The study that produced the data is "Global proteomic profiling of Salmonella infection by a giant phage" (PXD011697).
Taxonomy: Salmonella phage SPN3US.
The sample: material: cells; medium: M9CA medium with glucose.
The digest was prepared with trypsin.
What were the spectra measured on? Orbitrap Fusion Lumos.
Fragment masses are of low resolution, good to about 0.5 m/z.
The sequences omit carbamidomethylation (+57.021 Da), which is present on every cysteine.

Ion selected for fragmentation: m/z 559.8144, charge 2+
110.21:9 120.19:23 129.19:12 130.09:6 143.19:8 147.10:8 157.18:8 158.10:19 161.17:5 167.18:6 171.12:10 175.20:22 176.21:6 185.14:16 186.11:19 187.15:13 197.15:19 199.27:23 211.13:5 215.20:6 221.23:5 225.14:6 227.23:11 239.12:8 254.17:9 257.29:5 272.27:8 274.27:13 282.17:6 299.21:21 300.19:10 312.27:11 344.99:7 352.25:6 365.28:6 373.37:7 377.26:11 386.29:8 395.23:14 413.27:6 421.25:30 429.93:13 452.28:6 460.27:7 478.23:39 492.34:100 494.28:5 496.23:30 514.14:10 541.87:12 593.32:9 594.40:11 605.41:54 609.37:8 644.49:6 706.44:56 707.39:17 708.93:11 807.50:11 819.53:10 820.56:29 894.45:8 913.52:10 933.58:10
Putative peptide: [-18.0106]-EISTTIAFVR, probability 0.75
Observed mass: 1117.614 Da
What each peak is: 492.34 y4, 706.44 y6, 605.41 y5, 496.23 b5-H2O, 421.25 y3, 120.19 immonium F, 175.20 y1, 158.10 y1-NH3, 197.15 a2, 707.39 y6 13C, 395.23 b4-H2O, 274.27 y2, 312.27 b3, 807.50 y7, 514.14 b5, 894.45 y8, 157.18 y1-H2O, 609.37 b6-H2O, 413.27 b4, 225.14 b2, 257.29 y2-NH3